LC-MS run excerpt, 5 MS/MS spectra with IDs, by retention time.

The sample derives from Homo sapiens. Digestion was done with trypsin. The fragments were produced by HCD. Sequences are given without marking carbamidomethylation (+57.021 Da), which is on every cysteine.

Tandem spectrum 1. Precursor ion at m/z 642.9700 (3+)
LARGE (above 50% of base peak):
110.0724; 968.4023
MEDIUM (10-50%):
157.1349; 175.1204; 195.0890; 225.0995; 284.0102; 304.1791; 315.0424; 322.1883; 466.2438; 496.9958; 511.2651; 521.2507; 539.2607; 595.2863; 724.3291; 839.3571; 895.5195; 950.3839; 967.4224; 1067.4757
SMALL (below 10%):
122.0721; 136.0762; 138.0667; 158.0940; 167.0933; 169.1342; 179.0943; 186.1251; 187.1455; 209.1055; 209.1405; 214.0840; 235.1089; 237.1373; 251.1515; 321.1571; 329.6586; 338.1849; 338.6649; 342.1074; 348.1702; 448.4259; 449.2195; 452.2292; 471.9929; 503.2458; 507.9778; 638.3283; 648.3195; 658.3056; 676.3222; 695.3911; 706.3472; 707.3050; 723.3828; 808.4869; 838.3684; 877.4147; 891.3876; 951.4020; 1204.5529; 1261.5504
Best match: AIHSSGLGHVEN[Deamidated]EEQYR (prob. 90%)
Modifications: deamidation on N12; Error: +0.7 ppm
Peak labels:
| m/z | ion |
|---|---|
| 110.07 | imm(H) |
| 136.08 | imm(Y) |
| 157.13 | a2 |
| 158.09 | y1-NH3 |
| 167.09 | internal GH-CO |
| 175.12 | y1 |
| 195.09 | internal GH |
| 209.14 | internal HV-CO |
| 225.10 | internal HS |
| 237.14 | internal HV |
| 251.15 | internal IH |
| 304.18 | b3-H2O |
| 321.16 | y2-NH3 |
| 322.19 | b3 |
| 338.18 | y2 |
| 449.22 | y3-NH3 |
| 466.24 | y3 |
| 595.29 | y4 |
| 658.31 | b13-NH3^2+ |
| 695.39 | a8 |
| 707.31 | y5-NH3 |
| 723.38 | b8 |
| 724.33 | y5 |
| 839.36 | y6 |
| 950.38 | y7-H2O |
| 968.40 | y7 |
| 1067.48 | y8 |
| 1261.55 | y10 |

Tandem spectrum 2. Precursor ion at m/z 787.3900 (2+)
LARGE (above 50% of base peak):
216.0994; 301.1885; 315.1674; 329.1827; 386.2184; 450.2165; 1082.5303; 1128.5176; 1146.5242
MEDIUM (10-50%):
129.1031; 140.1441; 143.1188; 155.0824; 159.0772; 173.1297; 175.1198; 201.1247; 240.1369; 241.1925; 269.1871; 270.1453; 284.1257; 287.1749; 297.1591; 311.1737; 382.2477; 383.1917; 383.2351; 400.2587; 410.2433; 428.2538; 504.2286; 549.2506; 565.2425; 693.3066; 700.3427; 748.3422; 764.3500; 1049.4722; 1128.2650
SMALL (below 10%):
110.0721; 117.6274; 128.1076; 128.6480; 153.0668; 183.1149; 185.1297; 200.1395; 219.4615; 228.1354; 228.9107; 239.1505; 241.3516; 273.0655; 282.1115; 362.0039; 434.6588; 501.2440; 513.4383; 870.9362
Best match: VTGGIPGEVAQDM[Oxidation]QR (prob. 99%)
Modifications: oxidation on M13; Error: +5.6 ppm
Peak labels:
| m/z | ion |
|---|---|
| 173.13 | a2 |
| 175.12 | y1 |
| 183.11 | b2-H2O |
| 201.12 | b2 |
| 216.10 | internal TGG |
| 228.14 | internal GGI |
| 240.14 | b3-H2O |
| 284.13 | internal PGE |
| 287.17 | a4 |
| 297.16 | b4-H2O |
| 315.17 | b4 |
| 329.18 | internal TGGI |
| 383.19 | internal PGEV |
| 386.22 | y3-CH4SO |
| 400.26 | a5 |
| 410.24 | b5-H2O |
| 428.25 | b5 |
| 450.22 | y3 |
| 501.24 | y4-CH4SO |
| 565.24 | y4 |
| 693.31 | y5 |
| 700.34 | y6-CH4SO |
| 764.35 | y6 |
| 1049.47 | y9 |
| 1082.53 | y10-CH4SO |
| 1128.52 | y10-H2O |
| 1146.52 | y10 |

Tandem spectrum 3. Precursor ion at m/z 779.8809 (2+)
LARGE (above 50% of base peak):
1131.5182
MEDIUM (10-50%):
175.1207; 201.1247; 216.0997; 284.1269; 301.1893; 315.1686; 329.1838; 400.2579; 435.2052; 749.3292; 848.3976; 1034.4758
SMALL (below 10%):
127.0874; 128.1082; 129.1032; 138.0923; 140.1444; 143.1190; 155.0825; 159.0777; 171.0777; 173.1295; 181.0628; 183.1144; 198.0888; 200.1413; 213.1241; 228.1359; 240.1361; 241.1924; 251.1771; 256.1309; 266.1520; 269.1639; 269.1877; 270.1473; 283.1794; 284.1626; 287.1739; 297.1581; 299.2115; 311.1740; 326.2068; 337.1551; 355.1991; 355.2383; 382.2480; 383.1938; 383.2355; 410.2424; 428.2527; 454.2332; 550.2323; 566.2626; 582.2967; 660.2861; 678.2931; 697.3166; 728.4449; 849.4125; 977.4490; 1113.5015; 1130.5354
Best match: VTGGIPGEVAQDMQ[Deamidated]R (prob. 90%)
Modifications: deamidation on Q14; Error: +1.0 ppm
Peak labels:
| m/z | ion |
|---|---|
| 127.09 | internal PG-CO |
| 155.08 | internal PG |
| 159.08 | internal TG |
| 173.13 | a2 |
| 175.12 | y1 |
| 183.11 | b2-H2O |
| 198.09 | internal TGG-H2O |
| 201.12 | b2 |
| 216.10 | internal TGG |
| 228.14 | internal GGI |
| 240.14 | b3-H2O |
| 284.13 | internal PGE |
| 287.17 | a4 |
| 297.16 | b4-H2O |
| 315.17 | b4 |
| 329.18 | internal TGGI |
| 383.19 | internal PGEV |
| 400.26 | a5 |
| 410.24 | b5-H2O |
| 428.25 | b5 |
| 435.21 | y3 |
| 454.23 | internal PGEVA |
| 550.23 | y4 |
| 566.26 | y10^2+ |
| 582.30 | internal PGEVAQ |
| 660.29 | y5-H2O |
| 678.29 | y5 |
| 749.33 | y6 |
| 848.40 | y7 |
| 977.45 | y8 |
| 1113.50 | y10-H2O |
| 1131.52 | y10 |

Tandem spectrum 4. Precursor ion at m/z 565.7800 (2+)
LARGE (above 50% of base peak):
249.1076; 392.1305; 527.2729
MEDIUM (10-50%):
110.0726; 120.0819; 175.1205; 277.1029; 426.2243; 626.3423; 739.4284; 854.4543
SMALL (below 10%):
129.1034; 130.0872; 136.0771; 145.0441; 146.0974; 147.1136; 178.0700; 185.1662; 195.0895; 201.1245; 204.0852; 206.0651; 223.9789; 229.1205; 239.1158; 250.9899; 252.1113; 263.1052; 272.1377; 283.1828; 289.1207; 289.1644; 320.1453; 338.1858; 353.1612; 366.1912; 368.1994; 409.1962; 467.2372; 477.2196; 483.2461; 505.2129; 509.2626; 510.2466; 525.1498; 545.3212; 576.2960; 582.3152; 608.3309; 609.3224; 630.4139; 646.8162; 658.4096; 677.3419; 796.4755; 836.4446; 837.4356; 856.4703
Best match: [Acetyl]-SFDLISHNR (prob. 90%)
Modifications: acetylation on the N-terminus; Error: -5.5 ppm
Peak labels:
| m/z | ion |
|---|---|
| 110.07 | imm(H) |
| 120.08 | imm(F) |
| 175.12 | y1 |
| 272.14 | y2-NH3 |
| 289.16 | y2 |
| 338.19 | internal ISH |
| 409.20 | y3-NH3 |
| 426.22 | y3 |
| 608.33 | y5-H2O |
| 626.34 | y5 |
| 739.43 | y6 |
| 836.44 | y7-H2O |
| 837.44 | y7-NH3 |
| 854.45 | y7 |

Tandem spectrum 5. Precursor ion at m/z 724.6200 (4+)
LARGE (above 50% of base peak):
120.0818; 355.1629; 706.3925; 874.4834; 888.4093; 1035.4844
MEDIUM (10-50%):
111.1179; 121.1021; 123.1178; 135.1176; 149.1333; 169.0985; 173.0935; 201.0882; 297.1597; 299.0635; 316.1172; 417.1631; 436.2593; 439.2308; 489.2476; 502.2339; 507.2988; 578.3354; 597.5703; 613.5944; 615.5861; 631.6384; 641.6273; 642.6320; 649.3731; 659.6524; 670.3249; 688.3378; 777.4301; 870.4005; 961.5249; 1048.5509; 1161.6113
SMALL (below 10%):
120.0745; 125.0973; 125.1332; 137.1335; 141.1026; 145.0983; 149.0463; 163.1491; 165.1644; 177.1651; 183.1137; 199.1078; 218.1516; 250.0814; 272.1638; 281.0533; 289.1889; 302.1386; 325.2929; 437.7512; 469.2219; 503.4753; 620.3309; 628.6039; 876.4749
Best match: PEQFSVAEFLAVTAEDLSSPAGAAAFAAK (prob. 99%)
Modifications: none; Error: +5.9 ppm
Peak labels:
| m/z | ion |
|---|---|
| 120.08 | imm(F) |
| 141.10 | internal PA-CO |
| 145.10 | y3^2+ |
| 169.10 | internal PA |
| 173.09 | internal TA |
| 199.11 | a2 |
| 201.09 | internal AE |
| 218.15 | y2 |
| 272.16 | y3-NH3 |
| 289.19 | y3 |
| 297.16 | internal PAGA |
| 302.14 | internal TAE |
| 316.12 | internal AED |
| 355.16 | b3 |
| 417.16 | internal TAED |
| 436.26 | y4 |
| 437.75 | y10^2+ |
| 439.23 | internal PAGAAA |
| 502.23 | b4 |
| 507.30 | y5 |
| 578.34 | y6 |
| 649.37 | y7 |
| 670.32 | b6-H2O |
| 688.34 | b6 |
| 706.39 | y8 |
| 777.43 | y9 |
| 870.40 | b8-H2O |
| 874.48 | y10 |
| 888.41 | b8 |
| 961.52 | y11 |
| 1035.48 | b9 |
| 1048.55 | y12 |